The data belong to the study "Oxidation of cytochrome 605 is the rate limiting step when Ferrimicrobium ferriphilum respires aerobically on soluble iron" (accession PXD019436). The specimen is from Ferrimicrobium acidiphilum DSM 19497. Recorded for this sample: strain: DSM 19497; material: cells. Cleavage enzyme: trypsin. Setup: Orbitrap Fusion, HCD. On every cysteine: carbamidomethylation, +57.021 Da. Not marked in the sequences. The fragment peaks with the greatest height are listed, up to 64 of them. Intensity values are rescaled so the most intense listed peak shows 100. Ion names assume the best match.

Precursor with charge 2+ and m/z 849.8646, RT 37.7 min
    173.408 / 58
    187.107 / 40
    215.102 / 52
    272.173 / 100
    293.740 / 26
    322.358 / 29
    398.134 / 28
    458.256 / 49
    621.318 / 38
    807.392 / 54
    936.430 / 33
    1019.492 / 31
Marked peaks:
187.107	a(2)
215.102	b(2)
272.173	y(2)
458.256	y(3)
621.318	y(4)
807.392	y(5)
936.430	y(6)
Hits:
  DVANDTM[Oxidation]EWYWPR | 99%
Mods: oxidation on M7
Calculated monoisotopic mass: 1697.7144 Da
Precursor error: +0.1 ppm
Intensity explained: 68%
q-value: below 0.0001
Protein's organism: Ferrimicrobium acidiphilum
Precursor neutral mass: 1697.715 Da
Residues whose order the peaks leave open: D1-V2, A3-M7, P12-R13